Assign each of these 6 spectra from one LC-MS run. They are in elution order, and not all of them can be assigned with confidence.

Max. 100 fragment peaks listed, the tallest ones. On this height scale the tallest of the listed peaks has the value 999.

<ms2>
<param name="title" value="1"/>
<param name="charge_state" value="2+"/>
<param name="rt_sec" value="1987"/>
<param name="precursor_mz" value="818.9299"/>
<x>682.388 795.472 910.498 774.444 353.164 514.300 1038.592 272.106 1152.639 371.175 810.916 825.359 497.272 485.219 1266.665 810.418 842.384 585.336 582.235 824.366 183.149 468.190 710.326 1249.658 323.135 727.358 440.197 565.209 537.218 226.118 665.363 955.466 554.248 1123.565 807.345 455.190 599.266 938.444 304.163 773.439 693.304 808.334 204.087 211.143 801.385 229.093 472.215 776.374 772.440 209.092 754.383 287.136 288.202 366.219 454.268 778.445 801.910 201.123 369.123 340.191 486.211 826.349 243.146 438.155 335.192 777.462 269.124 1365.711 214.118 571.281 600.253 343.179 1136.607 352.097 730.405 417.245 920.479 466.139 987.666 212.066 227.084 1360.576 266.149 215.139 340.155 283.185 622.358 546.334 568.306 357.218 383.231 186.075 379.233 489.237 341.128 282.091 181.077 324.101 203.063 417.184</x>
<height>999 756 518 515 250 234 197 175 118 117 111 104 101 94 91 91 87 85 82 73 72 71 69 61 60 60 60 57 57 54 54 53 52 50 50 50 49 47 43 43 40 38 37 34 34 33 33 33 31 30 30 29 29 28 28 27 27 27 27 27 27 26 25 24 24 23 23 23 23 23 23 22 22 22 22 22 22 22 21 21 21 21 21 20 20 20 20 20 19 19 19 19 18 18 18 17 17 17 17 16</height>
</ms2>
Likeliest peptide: C(pyrocam)KVNNKDLPAPIER - 0.75 or anything else - 0.25
Measured neutral mass: 1635.845 Da
Peak identities:
ion	m/z
y6	682.388
y7	795.472
y8	910.498
b3-18	353.164
y4	514.300
y9	1038.592
b2	272.106
y10	1152.639
b3	371.175
prec-17^2 iso1	810.916
b7-17	825.359
y4-17	497.272
b4	485.219
y11	1266.665
prec-17^2	810.418
b7	842.384
y5	585.336
b5-17	582.235
b7-18	824.366
int. LP-28	183.149
b4-17	468.190
b6-17	710.326
y11-17	1249.658
b6	727.358
y6-17	665.363
b8	955.466
b10	1123.565
b5	599.266
b8-17	938.444
y2	304.163
int. LP	211.143
int. NN	229.093
int. NNKD	472.215
y2-17	287.136
int. KDLP	454.268
y7-17	778.445
int. NK	243.146
y7-18	777.462
int. VN	214.118
a3	343.179
y3	417.245
int. PAP	266.149
y5-17	568.306
int. LPAP	379.233

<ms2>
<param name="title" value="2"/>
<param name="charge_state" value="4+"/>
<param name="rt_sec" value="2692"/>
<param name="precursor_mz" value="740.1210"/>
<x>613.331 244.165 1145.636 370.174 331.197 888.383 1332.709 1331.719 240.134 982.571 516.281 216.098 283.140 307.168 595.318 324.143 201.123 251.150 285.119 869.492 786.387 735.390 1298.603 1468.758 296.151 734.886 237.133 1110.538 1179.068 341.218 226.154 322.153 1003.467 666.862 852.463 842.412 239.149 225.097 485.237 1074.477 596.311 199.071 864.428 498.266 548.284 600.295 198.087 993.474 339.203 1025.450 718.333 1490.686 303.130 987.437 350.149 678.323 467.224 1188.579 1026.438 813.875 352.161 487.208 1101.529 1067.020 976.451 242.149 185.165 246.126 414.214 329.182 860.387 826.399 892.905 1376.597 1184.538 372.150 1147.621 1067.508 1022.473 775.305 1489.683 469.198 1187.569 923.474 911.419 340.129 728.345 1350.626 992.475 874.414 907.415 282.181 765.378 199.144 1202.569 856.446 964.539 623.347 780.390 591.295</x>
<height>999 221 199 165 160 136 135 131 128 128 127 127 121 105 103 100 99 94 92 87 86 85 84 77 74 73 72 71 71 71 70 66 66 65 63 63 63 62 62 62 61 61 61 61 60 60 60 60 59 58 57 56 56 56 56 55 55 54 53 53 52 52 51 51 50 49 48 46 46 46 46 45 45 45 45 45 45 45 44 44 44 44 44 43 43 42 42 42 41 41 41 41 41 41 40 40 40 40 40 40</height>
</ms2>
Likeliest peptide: SSQSLVHSN(deam)GNTYLHWYLQKPGQSPK - 0.70 or SSQSLVHSNGN(deam)TYLHWYLQKPGQSPK - 0.25
Too few site-determining ions to place the modification firmly.
Measured neutral mass: 2956.455 Da
Peak identities (first sequence):
ion	m/z
y6	613.331
y2	244.165
y10	1145.636
int. PGQS	370.174
y3	331.197
y11	1331.719
y9	982.571
y5	516.281
int. SQ	216.098
int. PGQ	283.140
y6^2	307.168
y6-18	595.318
int. HW	324.143
int. SL	201.123
int. LH	251.150
b3-18	285.119
y8	869.492
y12^2 iso1	735.390
y12	1468.758
int. HW-28	296.151
y12^2	734.886
int. VH	237.133
y2-18	226.154
int. WY-28	322.153
y8-17	852.463
int. HS	225.097
b5-18	485.237
y6-17	596.311
y5-18	498.266
int. YLHW	600.295
int. SQ-18	198.087
b14 iso1	1490.686
b3	303.130
int. WY	350.149
int. PGQSP	467.224
b15^2	813.875
int. HWY	487.208
y19-17^2	1101.529
int. LQ	242.149
int. YLH	414.214
int. QSL	329.182
b8	826.399
b13	1376.597
b4-18	372.150
b14	1489.683
y15^2	923.474
y9-18	964.539
int. WYLQ	591.295

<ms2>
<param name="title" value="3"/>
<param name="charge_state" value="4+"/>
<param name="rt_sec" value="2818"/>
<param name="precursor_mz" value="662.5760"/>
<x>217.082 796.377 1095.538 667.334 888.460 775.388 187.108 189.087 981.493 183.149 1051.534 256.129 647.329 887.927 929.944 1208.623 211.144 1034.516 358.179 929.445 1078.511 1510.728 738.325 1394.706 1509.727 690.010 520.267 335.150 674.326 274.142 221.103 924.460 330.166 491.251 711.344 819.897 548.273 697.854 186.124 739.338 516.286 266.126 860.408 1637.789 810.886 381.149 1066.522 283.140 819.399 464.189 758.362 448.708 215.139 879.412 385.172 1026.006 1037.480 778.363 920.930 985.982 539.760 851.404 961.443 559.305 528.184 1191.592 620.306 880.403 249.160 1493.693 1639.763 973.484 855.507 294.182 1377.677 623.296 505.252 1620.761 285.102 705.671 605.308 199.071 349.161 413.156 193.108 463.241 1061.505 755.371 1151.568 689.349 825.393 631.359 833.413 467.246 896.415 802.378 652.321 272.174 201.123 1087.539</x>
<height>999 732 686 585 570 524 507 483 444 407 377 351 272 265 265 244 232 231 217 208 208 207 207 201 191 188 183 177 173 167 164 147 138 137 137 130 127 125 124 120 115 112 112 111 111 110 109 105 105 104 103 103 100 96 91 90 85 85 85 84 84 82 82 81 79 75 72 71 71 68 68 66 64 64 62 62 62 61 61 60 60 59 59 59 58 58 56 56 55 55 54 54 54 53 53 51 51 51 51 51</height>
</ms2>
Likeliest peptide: SVSELPIM(ox)HQDWLNGKEFK(cam)C(cam)R - 0.75 or anything else - 0.25
Measured neutral mass: 2646.275 Da
Peak identities:
ion	m/z
int. SE	217.082
y5	796.377
y8	1095.538
y4	667.334
b2	187.108
int. SE-28	189.087
y7	981.493
int. LP-28	183.149
b3-18	256.129
y13^2	887.927
y14-64^2 iso1	929.944
y9	1208.623
int. LP	211.144
y16-64^2	1034.516
int. PIM(ox)	358.179
y14-64^2	929.445
y8-17	1078.511
y11 iso1	1510.728
int. PIM(ox)HQD	738.325
y10	1394.706
y11	1509.727
y3	520.267
y2	335.150
b3	274.142
int. SEL	330.166
y7^2	491.251
y16^3	711.344
y12^2 iso1	819.897
y8^2	548.273
y10^2	697.854
int. GK	186.124
int. HQ	266.126
y12	1637.789
y12-17^2	810.886
int. HQD	381.149
y16^2	1066.522
y12^2	819.399
y13-17^2	879.412
b4-18	385.172
y5-18	778.363
y8-17^2	539.760
y14^2	961.443
int. M(ox)HQD	528.184
y9-17	1191.592
y10-17	1377.677
int. PIM(ox)HQ	623.296
y12-17	1620.761
int. M(ox)H	285.102
int. SE-18	199.071
y11^2	755.371
b14-17^2	825.393

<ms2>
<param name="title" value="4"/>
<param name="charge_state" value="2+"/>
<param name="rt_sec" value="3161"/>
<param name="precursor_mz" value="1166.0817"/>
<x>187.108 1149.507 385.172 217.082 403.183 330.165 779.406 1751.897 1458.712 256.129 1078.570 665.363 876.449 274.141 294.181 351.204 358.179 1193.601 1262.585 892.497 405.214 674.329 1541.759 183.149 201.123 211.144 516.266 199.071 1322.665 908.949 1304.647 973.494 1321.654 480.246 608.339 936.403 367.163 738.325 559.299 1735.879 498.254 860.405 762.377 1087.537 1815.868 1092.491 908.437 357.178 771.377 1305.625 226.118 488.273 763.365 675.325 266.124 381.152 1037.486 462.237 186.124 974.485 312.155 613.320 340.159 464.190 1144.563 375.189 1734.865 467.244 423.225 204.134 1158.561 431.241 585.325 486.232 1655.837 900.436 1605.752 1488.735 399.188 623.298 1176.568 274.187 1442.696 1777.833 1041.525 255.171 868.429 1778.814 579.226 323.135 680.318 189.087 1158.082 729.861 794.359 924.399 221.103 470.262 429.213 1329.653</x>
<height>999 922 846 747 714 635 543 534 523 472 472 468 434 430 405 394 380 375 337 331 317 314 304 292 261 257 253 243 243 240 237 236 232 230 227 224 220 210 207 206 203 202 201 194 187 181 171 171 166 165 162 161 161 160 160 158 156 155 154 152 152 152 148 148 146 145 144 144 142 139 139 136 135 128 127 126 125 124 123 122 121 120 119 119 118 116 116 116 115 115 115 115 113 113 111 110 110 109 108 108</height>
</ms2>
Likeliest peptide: SVSELPIM(ox)HQDWLNGKEFK(cam) - 0.65 or SVSELPIM(ox)HQDWLNGK(cam)EFK - 0.05 or anything else - 0.30
Too few site-determining ions to place the modification firmly.
Measured neutral mass: 2330.149 Da
Peak identities (first sequence):
ion	m/z
b2	187.108
b4-18	385.172
b4	403.183
int. SEL	330.165
y6	779.406
y14-64	1751.897
y11	1458.712
b3-18	256.129
y8	1078.570
y5	665.363
b3	274.141
y2	351.204
int. PIM(ox)	358.179
y9	1193.601
y7	892.497
int. KEF	405.214
y12-64	1541.759
b5	516.266
y10 iso1	1322.665
y10	1321.654
y3	480.246
y4	608.339
int. PIM(ox)HQD	738.325
b5-18	498.254
y6-17	762.377
a5	488.273
int. HQD	381.152
y3-18	462.237
y1-18	186.124
int. SEL-18	312.155
b6	613.320
a4	375.189
y1	204.134
a6	585.325
y12	1605.752
int. PIM(ox)HQ	623.298
y9-17	1176.568
y11^2	729.861
int. NGKE	429.213

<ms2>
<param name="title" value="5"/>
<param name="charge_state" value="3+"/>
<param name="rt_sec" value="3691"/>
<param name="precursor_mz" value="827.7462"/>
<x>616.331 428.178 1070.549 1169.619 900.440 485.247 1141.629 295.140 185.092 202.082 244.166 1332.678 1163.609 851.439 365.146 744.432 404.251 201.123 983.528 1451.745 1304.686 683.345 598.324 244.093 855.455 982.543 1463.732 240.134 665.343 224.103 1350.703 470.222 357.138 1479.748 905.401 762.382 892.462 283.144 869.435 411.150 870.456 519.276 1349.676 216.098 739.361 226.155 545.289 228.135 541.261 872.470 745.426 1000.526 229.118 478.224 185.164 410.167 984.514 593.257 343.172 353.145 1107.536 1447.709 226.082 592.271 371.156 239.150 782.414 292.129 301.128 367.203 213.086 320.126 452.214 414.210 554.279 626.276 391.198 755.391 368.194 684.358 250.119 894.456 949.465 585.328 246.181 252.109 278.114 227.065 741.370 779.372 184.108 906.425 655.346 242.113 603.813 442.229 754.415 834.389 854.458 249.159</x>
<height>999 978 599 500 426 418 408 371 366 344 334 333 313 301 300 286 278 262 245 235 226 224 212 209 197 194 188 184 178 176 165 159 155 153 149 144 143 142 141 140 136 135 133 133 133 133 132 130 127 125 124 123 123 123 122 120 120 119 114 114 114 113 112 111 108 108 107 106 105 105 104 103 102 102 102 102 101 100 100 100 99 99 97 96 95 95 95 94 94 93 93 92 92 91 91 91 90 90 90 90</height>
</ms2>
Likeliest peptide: (+26)-ASQDISNYLNWYQQKPDGTVK - 0.90
Mods: an acetaldehyde adduct on the N-terminus
Monoisotopic mass: 2480.1972 Da
Precursor mass error: +7.9 ppm
Measured neutral mass: 2480.217 Da
Order not fixed by the main ion series: A1-S2, Q3-D4, S6-N7, G18-T19, V20-K21
Peak identities:
ion	m/z
y6	616.331
b4	428.178
b3-18	295.140
b2	185.092
y11-17	1332.678
y10	1163.609
int. SNY	365.146
y7	744.432
y4	404.251
y9-17	983.528
y6-18	598.324
y8-17	855.455
y9-18	982.543
y12	1463.732
int. PDGTV	470.222
b8	905.401
b4-17	411.150
y14^2	870.456
y5	519.276
y11	1349.676
b5	541.261
y8	872.470
y9	1000.526
b4-18	410.167
int. PDGT	371.156
int. NYL	391.198
y2	246.181

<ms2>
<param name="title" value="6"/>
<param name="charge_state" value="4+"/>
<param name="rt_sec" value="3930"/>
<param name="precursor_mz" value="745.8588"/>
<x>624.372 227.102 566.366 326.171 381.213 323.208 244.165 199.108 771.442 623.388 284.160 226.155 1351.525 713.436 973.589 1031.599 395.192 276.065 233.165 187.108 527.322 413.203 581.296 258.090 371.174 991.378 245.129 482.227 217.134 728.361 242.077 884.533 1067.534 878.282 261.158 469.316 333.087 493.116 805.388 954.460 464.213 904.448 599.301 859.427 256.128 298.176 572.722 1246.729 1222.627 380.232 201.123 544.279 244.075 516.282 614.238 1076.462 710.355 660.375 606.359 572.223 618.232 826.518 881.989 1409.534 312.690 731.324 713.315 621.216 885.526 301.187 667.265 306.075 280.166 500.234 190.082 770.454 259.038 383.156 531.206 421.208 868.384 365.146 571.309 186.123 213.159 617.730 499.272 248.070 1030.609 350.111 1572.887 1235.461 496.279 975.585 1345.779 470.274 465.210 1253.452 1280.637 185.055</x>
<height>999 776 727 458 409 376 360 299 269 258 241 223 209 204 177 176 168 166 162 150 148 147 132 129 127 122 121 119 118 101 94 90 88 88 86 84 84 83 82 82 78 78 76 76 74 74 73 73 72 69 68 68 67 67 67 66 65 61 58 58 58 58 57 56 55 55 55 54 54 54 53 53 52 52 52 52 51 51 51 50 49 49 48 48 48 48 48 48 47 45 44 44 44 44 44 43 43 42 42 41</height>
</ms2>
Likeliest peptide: DC(cam)GC(cam)KPC(cam)IC(cam)TVPEVSSVFIFPPK(cm)PK - 0.65 or anything else - 0.35
Measured neutral mass: 2979.406 Da
Peak identities:
ion	m/z
y5	624.372
int. VPE	326.171
int. PPK(cm)	381.213
y2	244.165
y6	771.442
y2-18	226.155
b11	1351.525
y8	1031.599
b2	276.065
y4	527.322
int. PEVS	413.203
int. PC(cam)I	371.174
b8	991.378
y7	884.533
b3	333.087
b4	493.116
int. PEVSSV	599.301
int. TVP	298.176
b10-18^2 iso1	618.232
y5^2	312.690
int. PC(cam)IC(cam)TV	731.324
b5	621.216
b11-18^2	667.265
int. TVP-18	280.166
int. PEVSS	500.234
int. PC(cam)IC(cam)	531.206
int. SSVF	421.208
b10-18^2	617.730
int. KPC(cam)I	499.272
a2	248.070

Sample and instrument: Proteolytic enzyme: trypsin. Fragment spectra were generated by HCD and measured on Q Exactive.